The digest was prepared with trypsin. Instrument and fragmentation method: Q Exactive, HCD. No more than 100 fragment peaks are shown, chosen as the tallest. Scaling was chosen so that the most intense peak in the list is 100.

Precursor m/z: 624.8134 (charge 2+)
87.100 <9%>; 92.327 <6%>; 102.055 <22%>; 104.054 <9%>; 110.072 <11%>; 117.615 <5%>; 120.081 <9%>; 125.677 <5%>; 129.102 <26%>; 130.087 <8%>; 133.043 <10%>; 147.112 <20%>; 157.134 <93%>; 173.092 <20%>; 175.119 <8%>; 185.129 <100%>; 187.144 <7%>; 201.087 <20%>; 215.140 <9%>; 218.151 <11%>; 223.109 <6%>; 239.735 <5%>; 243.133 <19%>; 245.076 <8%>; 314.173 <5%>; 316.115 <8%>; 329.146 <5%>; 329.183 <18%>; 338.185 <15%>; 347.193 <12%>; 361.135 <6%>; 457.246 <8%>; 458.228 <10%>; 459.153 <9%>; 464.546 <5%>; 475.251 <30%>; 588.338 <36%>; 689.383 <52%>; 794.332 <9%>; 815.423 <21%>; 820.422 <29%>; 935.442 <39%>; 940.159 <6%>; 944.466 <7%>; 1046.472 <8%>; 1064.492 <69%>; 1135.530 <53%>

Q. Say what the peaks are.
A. {"102.055": "imm(E)", "104.054": "imm(M)", "129.102": "y1-H2O", "130.087": "y1-NH3", "147.112": "y1", "157.134": "a2", "173.092": "AE-CO internal", "185.129": "b2", "187.144": "TI-CO internal", "201.087": "AE internal", "215.140": "TI internal", "218.151": "y2", "245.076": "ED internal", "314.173": "b3", "316.115": "AED internal", "329.146": "QEA internal", "329.183": "y3-H2O", "347.193": "y3", "457.246": "y4-H2O", "458.228": "y4-NH3", "475.251": "y4", "588.338": "y5", "689.383": "y6", "820.422": "y7", "935.442": "y8", "1046.472": "y9-H2O", "1064.492": "y9", "1135.530": "y10"}

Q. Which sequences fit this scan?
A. IAEDMTIQEAK - 99%